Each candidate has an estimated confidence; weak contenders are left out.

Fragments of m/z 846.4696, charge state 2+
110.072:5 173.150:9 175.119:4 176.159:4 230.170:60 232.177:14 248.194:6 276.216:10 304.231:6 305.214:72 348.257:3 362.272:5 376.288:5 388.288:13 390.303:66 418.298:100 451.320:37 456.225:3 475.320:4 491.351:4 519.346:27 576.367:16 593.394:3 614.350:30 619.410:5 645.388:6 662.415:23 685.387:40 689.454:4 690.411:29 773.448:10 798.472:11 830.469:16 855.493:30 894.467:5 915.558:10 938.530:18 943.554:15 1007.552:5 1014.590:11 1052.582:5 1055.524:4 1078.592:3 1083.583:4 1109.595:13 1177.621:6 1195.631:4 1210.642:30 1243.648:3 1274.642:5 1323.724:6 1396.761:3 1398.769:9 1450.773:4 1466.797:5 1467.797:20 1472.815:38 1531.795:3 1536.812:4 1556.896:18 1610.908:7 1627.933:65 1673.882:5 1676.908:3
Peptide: [+304.2071]-ITGNM[+15.9949]GLAM[+31.9898]K[+304.2071] [high]
Mods: a TMTpro tag on the N-terminus, oxidation on M5, dioxidation on M9 and a TMTpro tag on K10; Monoisotopic mass: 1690.9243 Da; Explained intensity: 62%; Protein's organism: Homo sapiens; Measured neutral mass: 1690.925 Da; Order taken from the database: none
What each peak is:
b1: 418.298
whole tag: 305.214
a1: 390.303
y3: 685.387
y1: 451.320
y5: 855.493
y2: 614.350
y9-CH4SO: 1210.642
b4: 690.411
b2: 519.346
a4: 662.415
y6-CH4SO: 938.530
b6-CH4SO: 830.469
b3: 576.367
b7-CH4SO: 943.554
y8-CH4SO: 1109.595
b8-CH4SO: 1014.590
y4: 798.472
b5-CH4SO: 773.448
b9-CH4SO: 1177.621
b6: 894.467
b7: 1007.552
y9: 1274.642
a2: 491.351
b8: 1078.592

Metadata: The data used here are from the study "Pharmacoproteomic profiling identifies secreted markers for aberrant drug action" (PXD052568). The material is from Homo sapiens. Secretome or cell samples prepared by SP3 with trypsin/LysC digestion, TMT or TMTpro labelling, and high-pH reversed-phase fractionation. Nano-LC C18 (50 cm) separation, data-dependent HCD on Q Exactive or Orbitrap Fusion Lumos. Conditions of this sample: strain: HepaRG. enzyme=trypsin.